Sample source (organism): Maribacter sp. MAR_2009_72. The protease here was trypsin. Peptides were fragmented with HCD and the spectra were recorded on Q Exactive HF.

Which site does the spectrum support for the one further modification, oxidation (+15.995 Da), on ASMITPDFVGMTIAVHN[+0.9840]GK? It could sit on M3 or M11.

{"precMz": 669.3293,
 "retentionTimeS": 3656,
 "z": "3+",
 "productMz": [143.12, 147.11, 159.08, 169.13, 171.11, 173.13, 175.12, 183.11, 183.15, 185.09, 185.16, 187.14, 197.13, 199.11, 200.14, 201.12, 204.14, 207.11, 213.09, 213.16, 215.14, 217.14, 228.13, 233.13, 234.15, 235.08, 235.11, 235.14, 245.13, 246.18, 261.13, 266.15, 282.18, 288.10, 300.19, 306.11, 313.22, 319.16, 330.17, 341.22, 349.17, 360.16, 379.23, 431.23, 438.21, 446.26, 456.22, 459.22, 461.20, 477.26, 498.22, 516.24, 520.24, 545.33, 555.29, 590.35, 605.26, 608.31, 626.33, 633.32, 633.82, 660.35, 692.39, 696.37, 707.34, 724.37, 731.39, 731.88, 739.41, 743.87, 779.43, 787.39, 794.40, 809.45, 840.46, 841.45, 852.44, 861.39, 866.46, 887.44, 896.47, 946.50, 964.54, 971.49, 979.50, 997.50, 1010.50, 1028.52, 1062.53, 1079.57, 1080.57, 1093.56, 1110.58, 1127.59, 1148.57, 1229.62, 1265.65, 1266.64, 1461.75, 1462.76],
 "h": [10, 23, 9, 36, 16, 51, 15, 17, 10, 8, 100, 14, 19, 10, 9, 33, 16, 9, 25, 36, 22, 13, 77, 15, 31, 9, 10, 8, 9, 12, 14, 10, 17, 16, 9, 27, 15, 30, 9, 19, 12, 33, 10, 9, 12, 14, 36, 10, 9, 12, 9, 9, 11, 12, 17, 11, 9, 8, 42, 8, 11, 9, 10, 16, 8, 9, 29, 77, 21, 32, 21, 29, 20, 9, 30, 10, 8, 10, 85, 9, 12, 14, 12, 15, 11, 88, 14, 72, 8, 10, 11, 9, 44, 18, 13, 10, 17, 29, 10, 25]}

So it is M3: ASM[+15.9949]ITPDFVGMTIAVHN[+0.9840]GK. The modification must be on M3, not on M11, to fit b3 at 306.11, y14²⁺ at 743.87 and y10 at 1028.52.

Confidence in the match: 99%
Peak identities: [(147.11, "y1"), (159.08, "b2"), (204.14, "y2"), (288.10, "b3-H2O"), (306.11, "b3"), (319.16, "y3"), (360.16, "PDF internal"), (438.21, "y4-H2O"), (456.22, "y4"), (459.22, "PDFV internal"), (461.20, "TPDF internal"), (516.24, "PDFVG internal"), (520.24, "b5"), (555.29, "y5"), (626.33, "y6"), (739.41, "y7"), (743.87, "y14²⁺"), (794.40, "y15²⁺"), (840.46, "y8"), (971.49, "y9"), (1010.50, "y10-H2O"), (1028.52, "y10"), (1127.59, "y11")]